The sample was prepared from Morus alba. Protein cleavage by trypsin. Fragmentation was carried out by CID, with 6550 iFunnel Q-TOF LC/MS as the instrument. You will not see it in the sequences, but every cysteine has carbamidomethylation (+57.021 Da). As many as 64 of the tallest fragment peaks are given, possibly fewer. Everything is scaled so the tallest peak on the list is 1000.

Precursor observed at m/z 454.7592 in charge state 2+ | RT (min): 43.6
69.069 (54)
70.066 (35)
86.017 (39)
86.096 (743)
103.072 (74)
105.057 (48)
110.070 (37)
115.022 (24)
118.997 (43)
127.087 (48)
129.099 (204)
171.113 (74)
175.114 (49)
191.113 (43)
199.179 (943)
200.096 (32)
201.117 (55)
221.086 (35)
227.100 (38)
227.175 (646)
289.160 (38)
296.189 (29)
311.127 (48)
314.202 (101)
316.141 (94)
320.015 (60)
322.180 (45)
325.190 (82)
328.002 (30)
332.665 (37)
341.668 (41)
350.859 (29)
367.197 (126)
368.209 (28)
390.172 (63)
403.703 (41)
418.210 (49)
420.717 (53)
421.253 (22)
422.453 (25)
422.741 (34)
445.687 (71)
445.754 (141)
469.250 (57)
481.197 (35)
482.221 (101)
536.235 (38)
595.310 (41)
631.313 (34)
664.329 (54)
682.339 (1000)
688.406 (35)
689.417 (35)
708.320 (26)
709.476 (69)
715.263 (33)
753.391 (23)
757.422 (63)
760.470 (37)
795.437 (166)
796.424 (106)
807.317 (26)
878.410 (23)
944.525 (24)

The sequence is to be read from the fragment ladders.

Since the precursor at m/z 454.7592 has charge 2+, its neutral mass is 907.504 Da.

Reading from the C-terminal end, the y series starts at water plus a proton (19.018):
y? 367.197: +348.179 = a gap of unknown composition
y? 482.221: +115.024 = D
y? 595.310: +113.089 = L/I
y? 682.339: +87.029 = S
y? 795.437: +113.098 = L/I
From the final y ion to the whole peptide (MH+): 113.07 = L/I

From the N-terminus, the b series, with one proton (1.007) as its origin:
b2 227.175: +226.168 = possibly L/I + L/I
b3 314.202: +87.027 = S

The steps fix LLSLD[gap 348.179], where a mass stands for residues that they leave open. Leu and Ile weigh the same, so both are written L.

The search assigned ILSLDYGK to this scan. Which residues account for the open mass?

348.179: YGK, 348.180 by calculation
Total: 907.501 Da calculated, 907.504 Da from the precursor.

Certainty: confident, 99%
Annotated peaks: 682.339 = y6, 199.179 = a2, 86.096 = L/I immonium, 227.175 = b2, 795.437 = y7, 445.754 = prec-H2O 2+, 367.197 = y3, 482.221 = y4, 314.202 = b3, 664.329 = y6-H2O, 595.310 = y5, 341.668 = y6 2+, 332.665 = y6-H2O 2+